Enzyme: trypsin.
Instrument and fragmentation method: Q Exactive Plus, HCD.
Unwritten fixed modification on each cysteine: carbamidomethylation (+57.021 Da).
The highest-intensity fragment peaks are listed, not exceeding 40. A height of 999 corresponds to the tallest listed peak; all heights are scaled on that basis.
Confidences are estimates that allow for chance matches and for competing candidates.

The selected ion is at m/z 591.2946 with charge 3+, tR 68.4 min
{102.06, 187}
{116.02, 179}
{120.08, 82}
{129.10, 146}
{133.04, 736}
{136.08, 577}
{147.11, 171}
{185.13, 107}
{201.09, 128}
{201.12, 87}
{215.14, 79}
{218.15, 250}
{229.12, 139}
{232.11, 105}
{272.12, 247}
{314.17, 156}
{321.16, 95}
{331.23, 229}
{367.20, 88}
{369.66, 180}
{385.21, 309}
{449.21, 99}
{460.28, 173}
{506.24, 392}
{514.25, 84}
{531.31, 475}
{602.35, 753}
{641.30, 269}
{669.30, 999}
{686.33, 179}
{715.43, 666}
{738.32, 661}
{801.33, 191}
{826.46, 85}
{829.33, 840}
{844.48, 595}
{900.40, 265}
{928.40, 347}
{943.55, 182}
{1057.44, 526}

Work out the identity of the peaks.
147.11	y1 +K
218.15	y2 +A
331.23	y3 +I
460.28	y4 +E
531.31	y5 +A
602.35	y6 +A
715.43	y7 +L
844.48	y8 +E
943.55	y9 +V
449.21	b3 +RYE
506.24	b4 +G
669.30	b5 +Y
829.33	b6 +C
928.40	b7 +V
1057.44	b8 +E
129.10	y1-H2O
201.12	y2-NH3
826.46	y8-H2O
641.30	a5
801.33	a6
900.40	a7
185.13	internal LA
201.09	internal AE
229.12	internal VE
272.12	internal AAE
314.17	internal ELA
385.21	internal ELAA
102.06	Imm-E
133.04	Imm-C(cam)
136.08	Imm-Y

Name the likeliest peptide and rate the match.
RYEGYCVELAAEIAK - 0.99